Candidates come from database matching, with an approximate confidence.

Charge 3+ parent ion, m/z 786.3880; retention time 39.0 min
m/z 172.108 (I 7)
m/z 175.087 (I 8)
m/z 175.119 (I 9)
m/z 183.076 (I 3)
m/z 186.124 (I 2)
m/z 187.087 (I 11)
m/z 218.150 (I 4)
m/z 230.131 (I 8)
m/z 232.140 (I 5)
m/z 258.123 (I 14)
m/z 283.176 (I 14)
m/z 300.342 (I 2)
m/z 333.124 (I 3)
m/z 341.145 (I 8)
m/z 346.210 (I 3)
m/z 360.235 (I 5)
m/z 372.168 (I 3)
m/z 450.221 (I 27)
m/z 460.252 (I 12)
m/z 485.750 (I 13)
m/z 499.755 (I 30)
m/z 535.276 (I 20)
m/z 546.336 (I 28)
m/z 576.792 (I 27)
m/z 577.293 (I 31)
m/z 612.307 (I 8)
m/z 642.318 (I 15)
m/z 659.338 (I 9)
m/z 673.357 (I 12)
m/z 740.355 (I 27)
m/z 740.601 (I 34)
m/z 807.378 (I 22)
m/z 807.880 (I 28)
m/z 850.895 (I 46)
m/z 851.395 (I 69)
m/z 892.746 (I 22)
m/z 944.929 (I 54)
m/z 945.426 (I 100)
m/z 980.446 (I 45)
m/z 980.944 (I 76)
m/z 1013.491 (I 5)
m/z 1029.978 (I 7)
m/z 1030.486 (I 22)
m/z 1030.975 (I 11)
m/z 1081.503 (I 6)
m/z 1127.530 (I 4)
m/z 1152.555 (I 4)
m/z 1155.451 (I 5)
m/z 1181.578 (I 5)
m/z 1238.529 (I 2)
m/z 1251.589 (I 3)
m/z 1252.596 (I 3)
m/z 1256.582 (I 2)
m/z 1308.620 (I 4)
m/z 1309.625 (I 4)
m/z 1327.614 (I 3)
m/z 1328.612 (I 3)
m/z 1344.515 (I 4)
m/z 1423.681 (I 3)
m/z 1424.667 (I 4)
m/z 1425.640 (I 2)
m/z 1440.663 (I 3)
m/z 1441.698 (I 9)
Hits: {"AWNDTTKVPGADAQTQNVNQAK": 0.90}
Calculated mass: 2356.1408 Da | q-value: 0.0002 | Source protein: Melanoma-associated antigen D1 (Maged1, Q9QYH6) | Position in protein: 182-203 | Protein's organism: Mus musculus | Neutral mass: 2356.142 Da | Residues whose order the peaks leave open: A1-W2, D4-V8, G10-D12, Q14-Q16, N17-V18, A21-K22
Labelled peaks: y2 (218.150), y3 (346.210), y4 (460.252), y6 (673.357), y14 (1441.698), b2 (258.123), b3 (372.168), b9 (1013.491), b12 (1256.582), b13 (1327.614), y14-H2O (1423.681), y14-NH3 (1424.667), b8-NH3²⁺ (450.221), b13-H2O (1309.625), a2 (230.131), b13 isotope (1328.612)

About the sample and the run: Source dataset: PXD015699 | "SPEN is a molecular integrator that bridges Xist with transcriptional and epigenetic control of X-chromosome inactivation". In terms of species, the sample is from Mus musculus. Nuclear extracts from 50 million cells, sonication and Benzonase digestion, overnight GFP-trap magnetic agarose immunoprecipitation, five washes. Sample details: material: nuclear extract; extract: GFP-trap immunoprecipitate. The protease used was trypsin. Fragmentation was carried out by HCD, with Q Exactive HF-X as the instrument.